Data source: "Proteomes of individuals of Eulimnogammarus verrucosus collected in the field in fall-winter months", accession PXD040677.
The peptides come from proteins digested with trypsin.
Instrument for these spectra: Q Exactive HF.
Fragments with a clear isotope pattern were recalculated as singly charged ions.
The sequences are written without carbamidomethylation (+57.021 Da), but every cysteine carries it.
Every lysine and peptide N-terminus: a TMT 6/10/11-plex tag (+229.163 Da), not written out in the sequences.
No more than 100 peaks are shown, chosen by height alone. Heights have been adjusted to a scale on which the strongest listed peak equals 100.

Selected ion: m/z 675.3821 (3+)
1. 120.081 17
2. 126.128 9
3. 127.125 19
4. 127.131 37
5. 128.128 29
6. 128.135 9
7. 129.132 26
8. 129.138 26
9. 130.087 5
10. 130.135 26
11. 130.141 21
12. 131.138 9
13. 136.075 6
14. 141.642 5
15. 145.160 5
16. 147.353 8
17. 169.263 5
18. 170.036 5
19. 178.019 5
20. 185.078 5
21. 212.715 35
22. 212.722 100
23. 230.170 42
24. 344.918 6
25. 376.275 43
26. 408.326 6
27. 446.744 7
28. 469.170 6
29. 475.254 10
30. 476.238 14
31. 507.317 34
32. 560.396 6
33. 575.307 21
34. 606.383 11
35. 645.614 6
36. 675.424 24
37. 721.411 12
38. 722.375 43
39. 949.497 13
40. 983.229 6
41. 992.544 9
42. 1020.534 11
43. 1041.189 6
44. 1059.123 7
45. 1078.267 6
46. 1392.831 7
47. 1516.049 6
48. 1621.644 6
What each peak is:
y1: 376.275
y2: 507.317
y3: 606.383
y4: 721.411
b2: 476.238
b3: 575.307
b4: 722.375
b7: 949.497
b8: 1020.534
a8: 992.544
immonium F: 120.081
cleaved tag: 230.170
reporter: 126.128
reporter: 127.125
reporter: 127.131
reporter: 128.128
reporter: 128.135
reporter: 129.132
reporter: 129.138
reporter: 130.135
reporter: 130.141
reporter: 131.138
Match: DMVFIGGAVLADVMK (0.99)
Formula: C86[13C]8H156N18[15N]2O24S2; Explained intensity: 62%; Observed mass: 2023.124 Da; Residues whose order the peaks leave open: D1-M2, I5-G7, V9-A11